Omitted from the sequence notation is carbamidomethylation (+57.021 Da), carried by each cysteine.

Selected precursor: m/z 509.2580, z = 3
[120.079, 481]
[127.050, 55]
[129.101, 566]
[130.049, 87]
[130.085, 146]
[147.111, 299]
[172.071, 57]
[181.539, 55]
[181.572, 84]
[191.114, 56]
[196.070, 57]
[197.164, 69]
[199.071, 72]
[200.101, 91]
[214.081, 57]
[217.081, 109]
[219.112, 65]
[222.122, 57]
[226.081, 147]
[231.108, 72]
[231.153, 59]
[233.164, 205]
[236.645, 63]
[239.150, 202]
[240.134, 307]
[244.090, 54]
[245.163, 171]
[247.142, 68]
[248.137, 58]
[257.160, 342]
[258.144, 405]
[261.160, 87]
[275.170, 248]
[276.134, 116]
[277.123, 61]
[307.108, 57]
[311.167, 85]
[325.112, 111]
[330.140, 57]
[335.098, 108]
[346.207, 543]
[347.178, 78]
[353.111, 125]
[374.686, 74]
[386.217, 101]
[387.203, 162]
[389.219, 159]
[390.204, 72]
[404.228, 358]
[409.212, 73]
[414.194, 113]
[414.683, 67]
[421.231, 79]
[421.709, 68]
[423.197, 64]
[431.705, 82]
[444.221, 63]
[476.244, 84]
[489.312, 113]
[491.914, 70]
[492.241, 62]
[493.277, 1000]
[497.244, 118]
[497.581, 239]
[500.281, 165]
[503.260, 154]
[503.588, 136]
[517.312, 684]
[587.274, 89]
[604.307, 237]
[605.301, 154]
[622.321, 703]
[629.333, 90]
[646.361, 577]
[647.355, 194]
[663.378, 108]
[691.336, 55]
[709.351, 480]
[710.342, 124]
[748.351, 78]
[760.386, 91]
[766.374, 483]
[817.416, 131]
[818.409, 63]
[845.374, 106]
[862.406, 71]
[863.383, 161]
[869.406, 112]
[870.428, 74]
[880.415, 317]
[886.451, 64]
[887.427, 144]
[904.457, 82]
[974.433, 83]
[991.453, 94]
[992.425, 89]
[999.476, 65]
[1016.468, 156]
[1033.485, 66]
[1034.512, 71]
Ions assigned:
mz,ion
147.111,y1 +K
275.170,y2 +Q
346.207,y3 +A
493.277,y4 +F
247.142,y4 2+
622.321,y5 +E
709.351,y6 +S
766.374,y7 +G
880.415,y8 +N
257.160,b2 +KQ
404.228,b3 +F
517.312,b4 +I
646.361,b5 +E
817.416,b7 +NG
409.212,b7 2+
904.457,b8 +S
1033.485,b9 +E
129.101,y1-H2O
130.085,y1-NH3
258.144,y2-NH3
476.244,y4-NH3
604.307,y5-H2O
691.336,y6-H2O
374.686,y7-H2O 2+
862.406,y8-H2O
863.383,y8-NH3
431.705,y8-H2O 2+
991.453,y9-H2O
992.425,y9-NH3
239.150,b2-H2O
240.134,b2-NH3
120.079,b2-H2O 2+
386.217,b3-H2O
387.203,b3-NH3
500.281,b4-NH3
629.333,b5-NH3
886.451,b8-H2O
887.427,b8-NH3
444.221,b8-NH3 2+
1016.468,b9-NH3
503.260,prec-H2O 3+
503.588,prec-NH3 3+
172.071,int. NG
199.071,int. SE-H2O
200.101,int. AQ
217.081,int. SE
219.112,int. FA
233.164,int. FI-CO
248.137,int. QF-CO
261.160,int. FI
276.134,int. QF
389.219,int. QFI
390.204,int. FIE
Possible identities:
#1 KQFIENGSEFAQK, probability 0.99
Formula: C68H104N18O22 | Calculated monoisotopic mass: 1524.7573 Da | Intensity explained: 74% | Backbone bonds with an ion: 11 of 12 | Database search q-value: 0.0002 | Observed mass: 1524.752 Da

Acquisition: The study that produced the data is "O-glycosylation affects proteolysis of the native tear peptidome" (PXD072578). organism=Homo sapiens. Conditions of this sample: material: tear fluid; extract: endogenous peptides (10 kDa filtrate). These peptides were analyzed without prior protease digestion. Run on Orbitrap Eclipse, fragmented with HCD.